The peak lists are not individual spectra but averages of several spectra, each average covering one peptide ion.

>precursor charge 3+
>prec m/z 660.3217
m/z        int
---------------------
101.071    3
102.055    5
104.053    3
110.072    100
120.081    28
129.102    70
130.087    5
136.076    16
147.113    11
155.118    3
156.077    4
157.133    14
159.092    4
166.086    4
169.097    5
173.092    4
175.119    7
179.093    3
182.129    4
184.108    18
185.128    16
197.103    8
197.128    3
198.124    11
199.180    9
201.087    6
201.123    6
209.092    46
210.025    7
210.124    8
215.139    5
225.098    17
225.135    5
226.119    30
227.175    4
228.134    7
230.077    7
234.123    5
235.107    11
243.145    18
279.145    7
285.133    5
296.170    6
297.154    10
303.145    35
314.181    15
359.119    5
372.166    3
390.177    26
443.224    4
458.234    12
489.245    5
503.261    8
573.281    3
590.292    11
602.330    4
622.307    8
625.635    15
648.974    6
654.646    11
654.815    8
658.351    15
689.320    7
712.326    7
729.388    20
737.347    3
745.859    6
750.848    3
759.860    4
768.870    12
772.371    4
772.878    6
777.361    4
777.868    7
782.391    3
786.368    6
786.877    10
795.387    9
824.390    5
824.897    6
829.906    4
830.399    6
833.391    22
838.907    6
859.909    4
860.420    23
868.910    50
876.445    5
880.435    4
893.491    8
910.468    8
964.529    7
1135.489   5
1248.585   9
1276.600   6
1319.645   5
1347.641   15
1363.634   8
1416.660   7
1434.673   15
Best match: NKAELDEYREELVSHF
Match confidence: firm, 99%
Share of listed intensity explained: 53%
Source protein: Z-ring associated protein G (zapG, P0ADW3)
Location: 41-56
Taxon: Escherichia coli
Ions assigned: imm(E) 102.055; imm(H) 110.072; imm(F) 120.081; imm(Y) 136.076; y1 166.086; int AE-28 173.092; int SH-28 197.103; int AE 201.087; int SH 225.098; b2-18 225.135; b2-17 226.119; b2 243.145; y2-18 285.133; b3-18 296.170; b3-17 297.154; y2 303.145; b3 314.181; y3-18 372.166; y3 390.177; b4 443.224; y4 489.245; y9^2 590.292; y5 602.330; y15^3 622.307; precursor-17^3 654.646; y10^2 654.815; b11^2 689.320; y11^2 712.326; b12-17^2 737.347; b12^2 745.859; y12-18^2 759.860; y12^2 768.870; b13-17^2 786.877; b13^2 795.387; y13-18^2 824.390; y13-18^2 13C 824.897; b14-18^2 829.906; b14-17^2 830.399; y13^2 833.391; b14^2 838.907; y14-18^2 859.909; y7 860.420; y14^2 868.910; b10 1248.585

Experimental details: Taxonomy: Escherichia coli. MS2 fragmentation method: HCD.